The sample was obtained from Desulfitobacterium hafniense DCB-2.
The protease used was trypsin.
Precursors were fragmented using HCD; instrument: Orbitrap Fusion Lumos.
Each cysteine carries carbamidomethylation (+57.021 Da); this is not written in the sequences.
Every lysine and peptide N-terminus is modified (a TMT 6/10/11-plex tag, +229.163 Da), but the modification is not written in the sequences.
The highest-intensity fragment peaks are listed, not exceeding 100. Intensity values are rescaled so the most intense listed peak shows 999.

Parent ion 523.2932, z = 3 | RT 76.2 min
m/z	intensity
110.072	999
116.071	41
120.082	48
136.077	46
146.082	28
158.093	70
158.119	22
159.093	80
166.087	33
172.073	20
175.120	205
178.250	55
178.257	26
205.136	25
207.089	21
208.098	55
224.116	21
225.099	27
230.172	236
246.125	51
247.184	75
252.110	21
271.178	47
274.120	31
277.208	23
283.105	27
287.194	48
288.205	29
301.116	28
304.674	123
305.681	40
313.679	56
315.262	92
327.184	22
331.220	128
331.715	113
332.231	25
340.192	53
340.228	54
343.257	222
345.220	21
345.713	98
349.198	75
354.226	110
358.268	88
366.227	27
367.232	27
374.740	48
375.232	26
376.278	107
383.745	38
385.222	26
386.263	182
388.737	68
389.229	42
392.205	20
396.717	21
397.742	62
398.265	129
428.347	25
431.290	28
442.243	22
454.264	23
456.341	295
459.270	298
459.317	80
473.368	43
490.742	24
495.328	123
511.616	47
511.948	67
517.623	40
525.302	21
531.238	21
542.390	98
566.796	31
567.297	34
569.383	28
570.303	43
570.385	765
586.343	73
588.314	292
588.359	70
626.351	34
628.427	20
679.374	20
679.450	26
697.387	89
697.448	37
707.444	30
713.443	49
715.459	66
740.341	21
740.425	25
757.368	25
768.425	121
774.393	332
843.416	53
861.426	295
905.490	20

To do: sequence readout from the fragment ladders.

Precursor neutral mass is 1566.858 Da (m/z 523.2932, charge state 3+).

Start at 19.018 (water plus a proton) and follow the y series from the C-terminus:
y1 175.120: +156.102 = R
y2 288.205: +113.085 = L/I
y4 459.270: +171.065 = possibly G + N (order not shown)
y5 588.314: +129.044 = E
y6 774.393: +186.079 = W
y7 861.426: +87.033 = S
MH+ - last y ion: 706.44 = an unassigned stretch

In the b series, reading runs from the N-terminus and begins at a proton (1.007):
b1 343.257: +342.250 = L/I with the terminal +229.16
b2 456.341: +113.084 = L/I
b3 570.385: +114.044 = N
b4 707.444: +137.059 = H

These steps get as far as LLNHSWE[171.065 Da]LR, leaving the gaps open. L stands for leucine or isoleucine, which have the same mass.

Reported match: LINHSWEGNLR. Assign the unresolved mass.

GN accounts for the 171.065 gap (calc. 171.064).
Calculated mass 1566.847 Da; observed 1566.858 Da.

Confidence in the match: 99%
Interpreted peaks: 110.072 = imm H, 158.093 = y1-17, 159.093 = imm W, 172.073 = int(GN), 175.120 = y1, 207.089 = int(HS-18), 224.116 = int(NH-28), 225.099 = int(HS), 230.172 = tag ion, 246.125 = int(SW-28), 252.110 = int(NH), 271.178 = y2-17, 274.120 = int(SW), 283.105 = int(EGN-18), 288.205 = y2, 301.116 = int(EGN), 315.262 = a1, 343.257 = b1, 345.220 = b4-18^2+, 345.713 = b4-17^2+, 354.226 = b4^2+, 385.222 = y3-17, 388.737 = b5-18^2+, 389.229 = b5-17^2+, 397.742 = b5^2+, 428.347 = a2, 442.243 = y4-17, 456.341 = b2, 459.270 = y4, 490.742 = y8-18^2+, 542.390 = a3, 570.303 = y5-18, 570.385 = b3, 588.314 = y5, 679.450 = a4, 707.444 = b4, 757.368 = y6-17, 774.393 = y6, 843.416 = y7-18, 861.426 = y7